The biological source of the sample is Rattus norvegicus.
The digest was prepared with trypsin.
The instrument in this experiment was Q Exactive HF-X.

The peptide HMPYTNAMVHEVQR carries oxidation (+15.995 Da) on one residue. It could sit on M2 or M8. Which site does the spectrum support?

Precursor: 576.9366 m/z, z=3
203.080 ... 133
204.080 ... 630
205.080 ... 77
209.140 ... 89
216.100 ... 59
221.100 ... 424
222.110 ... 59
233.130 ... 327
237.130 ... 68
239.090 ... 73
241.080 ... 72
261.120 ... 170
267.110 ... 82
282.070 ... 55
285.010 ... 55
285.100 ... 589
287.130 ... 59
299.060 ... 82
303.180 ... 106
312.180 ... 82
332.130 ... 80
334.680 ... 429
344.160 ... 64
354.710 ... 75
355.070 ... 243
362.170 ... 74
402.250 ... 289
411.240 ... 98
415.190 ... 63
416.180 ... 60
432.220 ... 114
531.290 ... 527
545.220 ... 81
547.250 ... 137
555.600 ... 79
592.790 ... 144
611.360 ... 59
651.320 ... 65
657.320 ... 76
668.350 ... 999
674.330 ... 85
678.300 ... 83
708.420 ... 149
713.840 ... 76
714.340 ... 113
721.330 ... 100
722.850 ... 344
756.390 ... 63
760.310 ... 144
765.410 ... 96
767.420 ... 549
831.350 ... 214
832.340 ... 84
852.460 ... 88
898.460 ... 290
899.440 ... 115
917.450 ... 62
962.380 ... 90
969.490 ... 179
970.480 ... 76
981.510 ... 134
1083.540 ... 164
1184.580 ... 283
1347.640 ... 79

Assigned site M2: HM(+15.99)PYTNAMVHEVQR. Modification at M2 explains b2 at 285.100, y12 2+ at 722.850 and y7 at 898.460; modification at M8 does not.

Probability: 0.99
Matched peaks: 216.100 TN internal | 267.110 HE internal | 285.100 b2 | 303.180 y2 | 334.680 y5 2+ | 344.160 PYT-H2O internal | 362.170 PYT internal | 402.250 y3 | 416.180 b7 2+ | 531.290 y4 | 545.220 b4 | 547.250 PYTNA internal | 592.790 y10 2+ | 651.320 y5-NH3 | 668.350 y5 | 674.330 y11 2+ | 713.840 y12-H2O 2+ | 714.340 y12-NH3 2+ | 722.850 y12 2+ | 760.310 b6 | 767.420 y6 | 831.350 b7 | 898.460 y7 | 962.380 b8 | 969.490 y8 | 1083.540 y9 | 1184.580 y10 | 1347.640 y11